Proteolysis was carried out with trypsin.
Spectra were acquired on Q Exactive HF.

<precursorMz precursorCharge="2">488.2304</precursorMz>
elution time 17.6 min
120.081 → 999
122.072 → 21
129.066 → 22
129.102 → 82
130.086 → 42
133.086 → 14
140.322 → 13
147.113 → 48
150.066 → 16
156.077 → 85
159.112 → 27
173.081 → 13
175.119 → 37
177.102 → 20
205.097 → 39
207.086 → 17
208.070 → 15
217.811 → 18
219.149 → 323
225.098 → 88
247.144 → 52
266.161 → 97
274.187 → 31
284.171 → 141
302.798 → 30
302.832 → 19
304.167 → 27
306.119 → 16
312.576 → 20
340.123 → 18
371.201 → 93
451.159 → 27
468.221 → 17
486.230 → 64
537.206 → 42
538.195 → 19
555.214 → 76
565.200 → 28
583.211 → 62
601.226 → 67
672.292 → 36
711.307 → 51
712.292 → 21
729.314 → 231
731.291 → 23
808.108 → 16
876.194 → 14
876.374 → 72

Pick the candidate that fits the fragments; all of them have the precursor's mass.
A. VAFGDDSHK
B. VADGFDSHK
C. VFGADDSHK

Answer: C

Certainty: 0.99
Peak labels:
- 120.08: imm F
- 129.07: internal GA
- 129.10: y1-H2O
- 130.09: y1-NH3
- 147.11: y1
- 177.10: internal FG-CO
- 205.10: internal FG
- 207.09: internal SH-H2O
- 219.15: a2
- 225.10: internal SH
- 247.14: b2
- 266.16: y2-H2O
- 284.17: y2
- 304.17: b3
- 340.12: internal DSH
- 371.20: y3
- 468.22: y4-H2O
- 486.23: y4
- 672.29: y6
- 711.31: y7-H2O
- 712.29: y7-NH3
- 729.31: y7
- 876.37: y8